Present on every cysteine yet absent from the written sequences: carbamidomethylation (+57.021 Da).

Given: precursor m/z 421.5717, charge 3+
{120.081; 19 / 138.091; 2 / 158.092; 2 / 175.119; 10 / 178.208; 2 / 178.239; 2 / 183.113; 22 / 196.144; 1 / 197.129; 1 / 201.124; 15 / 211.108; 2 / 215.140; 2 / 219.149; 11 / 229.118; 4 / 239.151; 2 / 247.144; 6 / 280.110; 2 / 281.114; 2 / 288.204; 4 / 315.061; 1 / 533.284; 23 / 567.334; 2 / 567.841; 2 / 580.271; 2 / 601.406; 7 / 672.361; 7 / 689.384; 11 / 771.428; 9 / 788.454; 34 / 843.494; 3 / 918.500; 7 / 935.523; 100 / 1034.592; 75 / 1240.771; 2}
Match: EVVFVRPNFR (0.99)
Mods: none
Molecular formula: C59H91N17O14
Monoisotopic mass: 1261.6931 Da
Explained intensity: 85%
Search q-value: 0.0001
Order taken from the database: P7-F9
Fragment assignments:
120.081  imm(F)
158.092  y(1)-NH3
175.119  y(1)
201.124  a(2)
211.108  b(2)-H2O
219.149  internal VF-CO
229.118  b(2)
247.144  internal VF
533.284  y(4)
567.334  y(9)++
672.361  y(5)-NH3
689.384  y(5)
771.428  y(6)-NH3
788.454  y(6)
918.500  y(7)-NH3
935.523  y(7)
1034.592  y(8)

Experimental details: Species listed for the study: Spodoptera frugiperda and Trichoplusia ni. Sample conditions: strain: High Five; material: cells; extract: tryptic peptides, high pH reversed-phase prefractionated; method: MaxQuant Andromeda peak list, HCD FTMS. Cleavage enzyme: trypsin. Fragments with a clear isotope pattern were recalculated as singly charged ions.